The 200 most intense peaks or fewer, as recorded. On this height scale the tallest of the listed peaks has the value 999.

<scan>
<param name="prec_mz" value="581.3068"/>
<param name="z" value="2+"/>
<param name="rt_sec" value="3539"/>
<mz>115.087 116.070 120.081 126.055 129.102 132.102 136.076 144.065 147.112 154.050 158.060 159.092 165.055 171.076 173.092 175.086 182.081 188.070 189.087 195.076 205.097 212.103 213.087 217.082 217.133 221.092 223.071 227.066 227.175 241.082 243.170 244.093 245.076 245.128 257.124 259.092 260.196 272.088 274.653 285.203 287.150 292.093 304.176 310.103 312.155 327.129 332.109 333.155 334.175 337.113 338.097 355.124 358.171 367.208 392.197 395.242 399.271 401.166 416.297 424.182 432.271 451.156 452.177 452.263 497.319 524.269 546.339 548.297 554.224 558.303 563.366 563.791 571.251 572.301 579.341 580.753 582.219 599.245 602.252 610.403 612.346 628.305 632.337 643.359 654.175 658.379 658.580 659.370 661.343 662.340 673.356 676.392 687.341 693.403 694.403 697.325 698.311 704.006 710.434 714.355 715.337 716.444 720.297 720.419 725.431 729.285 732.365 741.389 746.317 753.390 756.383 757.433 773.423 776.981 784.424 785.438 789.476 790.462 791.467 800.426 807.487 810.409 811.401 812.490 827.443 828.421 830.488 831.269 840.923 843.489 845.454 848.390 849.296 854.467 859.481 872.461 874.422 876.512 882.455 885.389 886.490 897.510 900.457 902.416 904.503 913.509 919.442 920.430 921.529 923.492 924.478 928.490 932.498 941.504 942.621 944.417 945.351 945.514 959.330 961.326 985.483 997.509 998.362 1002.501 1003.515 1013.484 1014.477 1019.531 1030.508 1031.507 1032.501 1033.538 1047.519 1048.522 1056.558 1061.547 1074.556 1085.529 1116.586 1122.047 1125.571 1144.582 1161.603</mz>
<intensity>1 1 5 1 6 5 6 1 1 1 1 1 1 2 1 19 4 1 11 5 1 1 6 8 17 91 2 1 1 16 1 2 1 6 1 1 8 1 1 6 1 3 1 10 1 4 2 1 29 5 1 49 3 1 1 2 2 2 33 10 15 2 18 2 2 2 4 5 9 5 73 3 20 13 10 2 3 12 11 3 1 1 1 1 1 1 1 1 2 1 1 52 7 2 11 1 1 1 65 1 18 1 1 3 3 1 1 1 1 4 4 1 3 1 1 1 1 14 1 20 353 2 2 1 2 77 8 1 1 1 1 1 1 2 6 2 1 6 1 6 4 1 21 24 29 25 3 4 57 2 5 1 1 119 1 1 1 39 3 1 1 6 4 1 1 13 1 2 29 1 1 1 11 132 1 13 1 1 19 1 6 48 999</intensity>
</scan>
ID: [Gln->pyro-Glu]-QENPFFRKL (confidence 99%)
Modifications: cyclisation to pyroglutamate on the N-terminus; Calculated mass: 1160.5978 Da; Mass error: +1.0 ppm; Bond coverage: 7 of 8; Source protein: RNA cytosine C(5)-methyltransferase NSUN2 (NSUN2, Q08J23); Position in protein: 633-641
Assignments: 120.08 [F immonium], 132.10 [y1], 213.09 [a2], 223.07 [b2-H2O], 241.08 [b2], 243.17 [y2-NH3], 260.20 [y2], 327.13 [a3], 337.11 [b3-H2O], 338.10 [b3-NH3], 355.12 [b3], 392.20 [int(PFF)], 399.27 [y3-NH3], 416.30 [y3], 424.18 [a4], 432.27 [int(FRK)], 452.18 [b4], 546.34 [y4-NH3], 548.30 [int(PFFR)], 563.37 [y4], 571.25 [a5], 572.30 [precursor-H2O++], 579.34 [int(FFRK)], 599.25 [b5], 676.39 [int(PFFRK)], 693.40 [y5-NH3], 710.43 [y5], 729.29 [b6-NH3], 746.32 [b6], 790.46 [y6-NH3], 791.47 [y6-NH3 iso1], 807.49 [y6], 874.42 [a7], 885.39 [b7-NH3], 902.42 [b7], 904.50 [y7-NH3], 921.53 [y7], 1013.48 [b8-NH3], 1030.51 [b8], 1031.51 [b8 iso1], 1033.54 [y8-NH3], 1161.60 [precursor]

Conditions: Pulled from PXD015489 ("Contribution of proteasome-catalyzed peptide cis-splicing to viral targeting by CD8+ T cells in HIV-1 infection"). Organism of origin: Homo sapiens. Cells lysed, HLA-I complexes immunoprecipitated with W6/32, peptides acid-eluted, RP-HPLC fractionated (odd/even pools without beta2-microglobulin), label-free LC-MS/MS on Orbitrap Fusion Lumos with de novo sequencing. Sample conditions: strain: C8166; material: T cell line cells; treatment: uninfected; extract: HLA class I-bound peptides (W6/32 immunoprecipitation). A protease was not used on the sample before the peptides were measured. Data acquired on Orbitrap Fusion Lumos.